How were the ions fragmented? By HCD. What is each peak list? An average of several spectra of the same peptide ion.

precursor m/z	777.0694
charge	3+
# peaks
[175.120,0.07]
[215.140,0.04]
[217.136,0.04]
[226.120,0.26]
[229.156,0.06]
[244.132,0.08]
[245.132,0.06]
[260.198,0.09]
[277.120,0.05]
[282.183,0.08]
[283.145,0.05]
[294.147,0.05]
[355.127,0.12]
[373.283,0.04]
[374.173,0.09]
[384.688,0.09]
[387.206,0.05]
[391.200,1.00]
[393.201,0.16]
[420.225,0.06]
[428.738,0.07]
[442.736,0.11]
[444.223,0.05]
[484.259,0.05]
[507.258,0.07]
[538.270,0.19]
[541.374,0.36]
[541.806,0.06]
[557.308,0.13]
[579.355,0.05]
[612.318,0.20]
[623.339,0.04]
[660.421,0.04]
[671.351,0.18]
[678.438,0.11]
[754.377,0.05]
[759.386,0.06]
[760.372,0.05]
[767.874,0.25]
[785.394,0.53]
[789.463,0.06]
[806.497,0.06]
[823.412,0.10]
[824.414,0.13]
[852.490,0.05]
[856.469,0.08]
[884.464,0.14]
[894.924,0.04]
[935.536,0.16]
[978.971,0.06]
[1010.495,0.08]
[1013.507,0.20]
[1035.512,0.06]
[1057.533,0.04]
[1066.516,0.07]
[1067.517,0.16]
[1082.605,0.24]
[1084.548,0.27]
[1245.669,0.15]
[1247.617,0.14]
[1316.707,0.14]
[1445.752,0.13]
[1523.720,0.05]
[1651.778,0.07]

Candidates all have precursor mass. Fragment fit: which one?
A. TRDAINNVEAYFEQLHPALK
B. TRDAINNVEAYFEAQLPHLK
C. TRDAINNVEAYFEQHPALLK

C. Matched b and y ion counts: 24 for A, 22 for B and 28 for C.

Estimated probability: 0.99
Peaks accounted for:
785.394 b_7
541.374 y_5
1084.548 b_10
1082.605 y_9
1013.507 b_9
671.351 b_6
393.201 b_7^2
1067.517 b_10-17
935.536 y_8
1245.669 y_10
1316.707 y_11
1247.617 b_11
884.464 b_8
1445.752 y_12
557.308 b_5
442.736 b_8^2
678.438 y_6
384.688 b_7-17^2
260.198 y_2
856.469 a_8
282.183 PAL internal
507.258 b_9^2
1651.778 b_14
806.497 y_7
789.463 y_7-17
541.806 y_9^2
1035.512 b_18^2
978.971 b_17^2
444.223 b_4
1523.720 b_13
277.120 FE internal
894.924 b_15^2
623.339 y_10^2
373.283 y_3